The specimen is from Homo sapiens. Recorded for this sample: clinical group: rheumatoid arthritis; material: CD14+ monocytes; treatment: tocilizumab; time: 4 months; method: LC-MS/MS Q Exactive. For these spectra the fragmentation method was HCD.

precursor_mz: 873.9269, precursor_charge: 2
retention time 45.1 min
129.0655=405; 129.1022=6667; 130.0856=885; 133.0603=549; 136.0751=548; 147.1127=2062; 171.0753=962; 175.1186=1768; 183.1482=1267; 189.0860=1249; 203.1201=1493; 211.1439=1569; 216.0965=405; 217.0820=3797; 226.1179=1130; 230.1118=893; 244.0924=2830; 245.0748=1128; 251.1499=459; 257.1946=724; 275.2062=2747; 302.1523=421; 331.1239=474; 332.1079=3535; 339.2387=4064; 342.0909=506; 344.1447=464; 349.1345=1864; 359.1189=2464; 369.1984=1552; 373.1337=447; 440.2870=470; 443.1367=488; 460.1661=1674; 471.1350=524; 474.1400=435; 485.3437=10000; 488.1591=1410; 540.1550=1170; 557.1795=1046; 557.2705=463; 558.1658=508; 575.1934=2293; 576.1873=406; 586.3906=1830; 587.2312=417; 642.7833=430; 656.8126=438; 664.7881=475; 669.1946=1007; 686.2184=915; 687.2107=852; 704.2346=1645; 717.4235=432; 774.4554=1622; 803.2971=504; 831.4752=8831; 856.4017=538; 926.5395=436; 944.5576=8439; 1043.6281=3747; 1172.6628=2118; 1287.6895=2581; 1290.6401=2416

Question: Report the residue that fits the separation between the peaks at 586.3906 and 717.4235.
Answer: The separation is 131.0329, consistent with methionine (M) at residue mass 131.0405.

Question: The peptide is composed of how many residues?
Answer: Peptide length = 16 residues.

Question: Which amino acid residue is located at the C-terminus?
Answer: K, lysine.

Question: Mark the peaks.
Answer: {"147.1127": "y1 +K", "275.2062": "y2 +K", "485.3437": "y4 +PL", "586.3906": "y5 +T", "717.4235": "y6 +M", "774.4554": "y7 +G", "831.4752": "y8 +G", "944.5576": "y9 +L", "1043.6281": "y10 +V", "1172.6628": "y11 +E", "1287.6895": "y12 +D", "217.0820": "b2 +TD", "332.1079": "b3 +D", "460.1661": "b4 +Q", "575.1934": "b5 +D", "704.2346": "b6 +E", "803.2971": "b7 +V", "129.1022": "y1-H2O", "130.0856": "y1-NH3", "257.1946": "y2-H2O", "926.5395": "y9-H2O", "443.1367": "b4-NH3", "557.1795": "b5-H2O", "558.1658": "b5-NH3", "686.2184": "b6-H2O", "687.2107": "b6-NH3", "189.0860": "a2", "183.1482": "int PL-CO", "211.1439": "int PL", "216.0965": "int DQ-CO", "244.0924": "int DQ", "245.0748": "int DE", "339.2387": "int PLK", "344.1447": "int DEV", "359.1189": "int DDQ", "373.1337": "int QDE", "440.2870": "int TPLK", "488.1591": "int DQDE"}

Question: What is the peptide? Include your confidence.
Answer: TDDQDEVLGGMTPLKK (99%)

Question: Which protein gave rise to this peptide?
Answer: N-acetylglucosamine-6-sulfatase (GNS, P15586), residues 54 to 69.

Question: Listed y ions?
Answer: y1, y2, y4, y5, y6, y7, y8, y9, y10, y11 and y12.